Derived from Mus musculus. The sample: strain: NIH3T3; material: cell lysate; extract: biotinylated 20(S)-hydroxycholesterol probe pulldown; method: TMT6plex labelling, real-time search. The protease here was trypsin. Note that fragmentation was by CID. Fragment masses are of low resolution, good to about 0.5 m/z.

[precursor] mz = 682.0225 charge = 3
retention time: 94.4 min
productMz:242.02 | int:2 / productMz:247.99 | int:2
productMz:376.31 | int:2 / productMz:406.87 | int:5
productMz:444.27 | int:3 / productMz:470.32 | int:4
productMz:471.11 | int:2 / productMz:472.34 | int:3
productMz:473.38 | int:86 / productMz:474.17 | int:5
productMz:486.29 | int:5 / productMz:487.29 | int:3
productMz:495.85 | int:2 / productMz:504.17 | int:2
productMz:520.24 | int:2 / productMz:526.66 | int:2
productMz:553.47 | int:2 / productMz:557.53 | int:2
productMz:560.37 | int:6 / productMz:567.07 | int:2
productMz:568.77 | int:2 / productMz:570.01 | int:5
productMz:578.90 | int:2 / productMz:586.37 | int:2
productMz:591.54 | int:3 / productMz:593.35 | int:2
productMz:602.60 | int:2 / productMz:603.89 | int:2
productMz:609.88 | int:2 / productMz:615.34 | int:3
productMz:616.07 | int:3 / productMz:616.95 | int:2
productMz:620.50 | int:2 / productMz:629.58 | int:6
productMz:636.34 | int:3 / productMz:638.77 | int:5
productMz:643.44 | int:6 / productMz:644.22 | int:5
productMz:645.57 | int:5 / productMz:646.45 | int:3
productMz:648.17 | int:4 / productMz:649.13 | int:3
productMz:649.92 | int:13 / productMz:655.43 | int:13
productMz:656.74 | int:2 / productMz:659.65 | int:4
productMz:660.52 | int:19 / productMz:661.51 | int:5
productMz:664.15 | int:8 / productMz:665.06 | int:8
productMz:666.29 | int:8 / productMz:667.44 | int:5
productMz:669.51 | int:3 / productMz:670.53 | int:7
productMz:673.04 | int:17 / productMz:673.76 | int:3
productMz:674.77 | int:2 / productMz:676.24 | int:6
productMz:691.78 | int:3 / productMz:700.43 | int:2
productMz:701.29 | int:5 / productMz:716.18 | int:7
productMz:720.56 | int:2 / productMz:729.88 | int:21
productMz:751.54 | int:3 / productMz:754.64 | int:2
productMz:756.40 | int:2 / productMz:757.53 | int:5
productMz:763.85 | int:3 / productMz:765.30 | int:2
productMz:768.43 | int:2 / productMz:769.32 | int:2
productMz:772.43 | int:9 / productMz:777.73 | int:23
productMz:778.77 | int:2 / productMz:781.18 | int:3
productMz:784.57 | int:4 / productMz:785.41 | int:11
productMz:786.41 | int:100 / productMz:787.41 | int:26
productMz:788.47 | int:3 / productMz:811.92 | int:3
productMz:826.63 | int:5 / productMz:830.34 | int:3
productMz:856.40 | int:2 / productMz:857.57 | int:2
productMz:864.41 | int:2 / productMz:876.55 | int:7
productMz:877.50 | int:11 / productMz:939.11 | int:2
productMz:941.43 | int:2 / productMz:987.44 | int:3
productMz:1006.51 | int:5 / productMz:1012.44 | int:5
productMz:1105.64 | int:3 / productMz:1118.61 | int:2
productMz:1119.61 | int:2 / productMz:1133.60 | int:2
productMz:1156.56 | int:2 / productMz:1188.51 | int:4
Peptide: [+229.1629]-NQDEAPQSGMNGLPK[+229.1629]
Certainty: 0.99
Elemental formula: C80[13C]8H144N22[15N]2O29S | Bonds covered: 8 of 14 | Source protein: Sarcoplasmic/endoplasmic reticulum calcium ATPase regulator ARLN (Arln, Q99M08) | Position in protein: 26-40 | Protein's organism: Mus musculus
Fragment ions:
- y1, 376.31
- a2, 444.27
- b2, 472.34
- y2, 473.38
- y3, 586.37
- y4, 643.44
- b12(2+) or y12(2+), 729.88
- y5, 757.53
- b13(2+), 786.41
- b7, 1012.44
- b9, 1156.56